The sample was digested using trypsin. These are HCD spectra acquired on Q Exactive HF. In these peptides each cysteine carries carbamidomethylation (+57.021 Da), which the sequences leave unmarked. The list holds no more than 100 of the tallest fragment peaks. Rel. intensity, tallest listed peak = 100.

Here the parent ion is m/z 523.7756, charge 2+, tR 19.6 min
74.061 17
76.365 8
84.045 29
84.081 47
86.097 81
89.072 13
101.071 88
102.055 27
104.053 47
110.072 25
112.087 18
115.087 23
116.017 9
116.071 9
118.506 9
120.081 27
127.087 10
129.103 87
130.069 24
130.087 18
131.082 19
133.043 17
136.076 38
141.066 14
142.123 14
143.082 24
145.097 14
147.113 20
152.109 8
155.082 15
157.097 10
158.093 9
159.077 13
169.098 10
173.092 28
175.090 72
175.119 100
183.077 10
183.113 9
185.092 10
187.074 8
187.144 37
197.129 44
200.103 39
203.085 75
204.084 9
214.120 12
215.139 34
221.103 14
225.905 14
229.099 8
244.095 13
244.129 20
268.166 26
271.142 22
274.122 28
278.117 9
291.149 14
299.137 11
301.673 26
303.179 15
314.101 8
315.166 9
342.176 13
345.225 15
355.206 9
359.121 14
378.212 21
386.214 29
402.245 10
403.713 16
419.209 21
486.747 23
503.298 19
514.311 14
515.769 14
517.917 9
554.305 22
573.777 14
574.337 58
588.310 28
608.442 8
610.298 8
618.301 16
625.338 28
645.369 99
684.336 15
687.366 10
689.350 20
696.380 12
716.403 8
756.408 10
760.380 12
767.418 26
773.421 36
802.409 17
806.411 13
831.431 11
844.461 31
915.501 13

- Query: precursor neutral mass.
  Neutral mass = 2 × (m/z − 1.00728) = 1045.537 Da.

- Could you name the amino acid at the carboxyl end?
  That is arginine (R).

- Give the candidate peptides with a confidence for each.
  MAAQAATVQR
Conf.: 0.99
Competing matches: -

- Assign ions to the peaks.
  - y1, 175.119
- y6, 645.369
- Q immonium, 101.071
- b2, 203.085
- a2, 175.090
- y5, 574.337
- M immonium, 104.053
- y7, 773.421
- y8, 844.461
- Q-NH3 immonium, 84.045
- b3, 274.122
- int(AAQ), 271.142
- y7-H2O^2, 378.212
- int(AAT), 244.129
- y4, 503.298
- R-NH3 immonium, 112.087
- T immonium, 74.061
- y2, 303.179
- y9, 915.501
- int(AAQA), 342.176
- y3, 402.245
- y7-NH3, 756.408
- y1-NH3, 158.093

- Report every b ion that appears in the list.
  b2 and b3.